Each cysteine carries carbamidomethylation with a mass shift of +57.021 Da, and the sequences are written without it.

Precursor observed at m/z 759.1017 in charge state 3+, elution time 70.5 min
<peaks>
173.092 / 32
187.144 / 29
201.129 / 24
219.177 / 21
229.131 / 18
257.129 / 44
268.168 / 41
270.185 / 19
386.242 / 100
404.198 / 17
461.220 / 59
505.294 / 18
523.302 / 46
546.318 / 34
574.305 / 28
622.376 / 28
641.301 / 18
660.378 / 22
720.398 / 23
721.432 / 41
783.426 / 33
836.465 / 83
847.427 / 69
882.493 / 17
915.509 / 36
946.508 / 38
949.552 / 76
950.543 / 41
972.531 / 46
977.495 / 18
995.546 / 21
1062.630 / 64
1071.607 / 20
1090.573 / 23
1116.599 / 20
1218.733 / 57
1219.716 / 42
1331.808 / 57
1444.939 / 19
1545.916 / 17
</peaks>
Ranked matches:
* ATISNDGATILK[+27.9949]LLDVVHPAAK: 0.90
Mods: formylation on K12 | Monoisotopic mass: 2274.2583 Da | Precursor mass error: +10.9 ppm | Backbone bonds with an ion: 12 of 21 | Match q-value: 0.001 | Protein match: T-complex protein 1 subunit eta (CCT7, Q99832) | Residues whose order the peaks leave open: A1-T2, S4-A8, T9-I10, P19-K22
Labelled peaks: 386.242: y4, 523.302: y5, 622.376: y6, 721.432: y7, 836.465: y8, 949.552: y9, 1062.630: y10, 1218.733: y11, 1331.808: y12, 1545.916: y14, 995.546: y19++, 173.092: b2, 720.398: b14++, 268.168: b3-H2O, 641.301: b7-H2O

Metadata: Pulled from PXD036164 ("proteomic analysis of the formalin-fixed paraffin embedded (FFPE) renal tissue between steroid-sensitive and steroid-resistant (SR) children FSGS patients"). The biological source of the sample is Homo sapiens. FFPE sections deparaffinized (xylene, ethanol series), lysed/reduced/alkylated at 99°C, trypsin digested, C18 desalted; EASY-nLC 1200 C18 75 min gradient on Q Exactive HF-X, DDA, HCD. Recorded for this sample: material: kidney biopsy, formalin-fixed paraffin-embedded; clinical group: focal segmental glomerulosclerosis (children). Proteolysis was carried out with trypsin. Peptides were fragmented with HCD.